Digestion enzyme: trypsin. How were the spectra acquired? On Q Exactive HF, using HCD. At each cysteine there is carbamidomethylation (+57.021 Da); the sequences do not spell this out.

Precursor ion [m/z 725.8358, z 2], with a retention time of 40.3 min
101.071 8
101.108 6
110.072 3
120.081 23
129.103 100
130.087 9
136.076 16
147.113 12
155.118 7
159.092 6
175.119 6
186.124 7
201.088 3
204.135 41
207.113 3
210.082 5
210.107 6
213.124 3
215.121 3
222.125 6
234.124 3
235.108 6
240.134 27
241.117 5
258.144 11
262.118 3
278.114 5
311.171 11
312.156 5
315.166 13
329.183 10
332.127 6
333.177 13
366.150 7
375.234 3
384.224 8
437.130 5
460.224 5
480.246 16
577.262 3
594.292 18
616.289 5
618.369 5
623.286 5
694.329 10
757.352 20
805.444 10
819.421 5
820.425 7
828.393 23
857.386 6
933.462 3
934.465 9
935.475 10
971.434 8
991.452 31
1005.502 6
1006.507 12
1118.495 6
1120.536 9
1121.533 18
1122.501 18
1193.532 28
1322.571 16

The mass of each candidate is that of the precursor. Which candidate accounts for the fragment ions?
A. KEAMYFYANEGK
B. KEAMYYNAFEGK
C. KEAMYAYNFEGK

Choose C, KEAMYAYNFEGK. b and y ions matched: 13 for A, 15 for B and 19 for C.

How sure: confident
Peak assignments: 147.11 = y1 | 204.14 = y2 | 333.18 = y3 | 480.25 = y4 | 594.29 = y5 | 757.35 = y6 | 828.39 = y7 | 991.45 = y8 | 1122.50 = y9 | 1193.53 = y10 | 1322.57 = y11 | 258.14 = b2 | 329.18 = b3 | 460.22 = b4 | 623.29 = b5 | 694.33 = b6 | 857.39 = b7 | 971.43 = b8 | 1118.50 = b9 | 129.10 = y1-H2O | 130.09 = y1-NH3 | 186.12 = y2-H2O | 315.17 = y3-H2O | 577.26 = y5-NH3 | 240.13 = b2-H2O | 241.12 = b2-NH3 | 311.17 = b3-H2O | 312.16 = b3-NH3 | 101.11 = a1 | 201.09 = int(EA) | 207.11 = int(YA-CO) | 234.12 = int(NF-CO) | 235.11 = int(YA) | 262.12 = int(NF) | 278.11 = int(YN) | 332.13 = int(EAM) | 366.15 = int(AMY) | 120.08 = F immonium | 136.08 = Y immonium